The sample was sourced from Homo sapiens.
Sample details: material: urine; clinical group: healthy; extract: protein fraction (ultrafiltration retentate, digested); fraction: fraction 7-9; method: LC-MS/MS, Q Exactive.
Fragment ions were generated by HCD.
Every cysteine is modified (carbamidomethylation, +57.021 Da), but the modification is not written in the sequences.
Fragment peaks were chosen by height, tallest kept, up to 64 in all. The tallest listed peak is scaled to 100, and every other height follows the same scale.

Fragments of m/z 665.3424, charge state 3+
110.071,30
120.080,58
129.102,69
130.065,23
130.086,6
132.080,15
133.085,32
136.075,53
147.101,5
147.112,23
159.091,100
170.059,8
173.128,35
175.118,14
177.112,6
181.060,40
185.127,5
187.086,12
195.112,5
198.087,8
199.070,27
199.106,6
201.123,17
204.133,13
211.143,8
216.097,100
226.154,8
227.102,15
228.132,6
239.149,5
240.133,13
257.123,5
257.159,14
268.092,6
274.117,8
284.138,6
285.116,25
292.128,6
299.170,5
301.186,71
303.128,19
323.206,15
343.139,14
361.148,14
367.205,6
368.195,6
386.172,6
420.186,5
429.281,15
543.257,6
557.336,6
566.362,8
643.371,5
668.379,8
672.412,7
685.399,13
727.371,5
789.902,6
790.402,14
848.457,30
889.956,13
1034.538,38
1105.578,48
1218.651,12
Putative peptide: SQSISSWLAWYQQKPGK
ID confidence: confident
Theoretical neutral mass: 1993.0058 Da
Mass error: -0.2 ppm
Share of listed intensity explained: 67%
Bond coverage: 13 of 16
Species: Homo sapiens
Order not fixed by the main ion series: S1-Q2, S5-W7
What each peak is:
b2 216.097
immonium W 159.091
y3 301.186
y1-H2O 129.102
immonium Y 136.075
y9 1105.578
y8 1034.538
internal-SI-CO 173.128
y7 848.457
b2-NH3 199.070
b3-H2O 285.116
y1 147.112
b3 303.128
internal-SI 201.123
y4 429.281
internal-QK 257.159
internal-SSW-H2O 343.139
internal-SSW 361.148
y2 204.133
y15^2 889.956
y6 685.399
y10 1218.651
internal-SW 274.117
internal-KP 226.154
b2-H2O 198.087
y5 557.336
internal-YQ 292.128
y1-NH3 130.086
y13^2 789.902
internal-QQ 257.123
internal-LA 185.127
internal-YQQ 420.186